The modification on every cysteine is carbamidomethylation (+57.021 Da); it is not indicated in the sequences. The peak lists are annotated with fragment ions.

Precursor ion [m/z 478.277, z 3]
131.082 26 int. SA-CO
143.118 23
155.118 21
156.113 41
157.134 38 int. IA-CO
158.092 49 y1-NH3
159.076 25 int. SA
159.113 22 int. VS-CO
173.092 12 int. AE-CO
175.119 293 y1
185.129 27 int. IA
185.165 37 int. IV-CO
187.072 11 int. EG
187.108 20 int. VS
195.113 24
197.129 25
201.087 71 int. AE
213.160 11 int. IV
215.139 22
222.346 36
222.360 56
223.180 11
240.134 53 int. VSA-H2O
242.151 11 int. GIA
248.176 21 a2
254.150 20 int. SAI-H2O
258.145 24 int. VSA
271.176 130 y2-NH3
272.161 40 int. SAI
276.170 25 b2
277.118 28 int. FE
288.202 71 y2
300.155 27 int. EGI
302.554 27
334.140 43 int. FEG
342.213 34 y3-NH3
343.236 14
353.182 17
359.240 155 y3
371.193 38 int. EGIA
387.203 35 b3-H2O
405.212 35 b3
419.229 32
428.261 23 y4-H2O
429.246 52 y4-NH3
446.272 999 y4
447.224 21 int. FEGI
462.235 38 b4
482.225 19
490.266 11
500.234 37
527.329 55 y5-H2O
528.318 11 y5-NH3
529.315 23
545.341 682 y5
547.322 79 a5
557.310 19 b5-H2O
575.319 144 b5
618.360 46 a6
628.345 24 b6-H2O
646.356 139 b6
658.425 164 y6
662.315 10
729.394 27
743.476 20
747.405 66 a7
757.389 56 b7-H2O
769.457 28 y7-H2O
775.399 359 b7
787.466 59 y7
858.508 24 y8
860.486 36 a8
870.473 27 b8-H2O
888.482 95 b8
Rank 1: KFEGIAEIVSAIR
Conf.: 99%
Chemical formula: C65H109N17O19 | Share of listed intensity explained: 90% | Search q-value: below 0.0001 | Protein match: S-methyl-5-thioribose kinase (KK1_033383, A0A151RRC9) | Location: 415-427

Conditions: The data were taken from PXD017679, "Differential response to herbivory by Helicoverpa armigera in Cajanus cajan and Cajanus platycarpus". The specimen is from Cajanus cajan. Conditions of this sample: material: leaf. enzyme=trypsin. The instrument in this experiment was Q Exactive HF.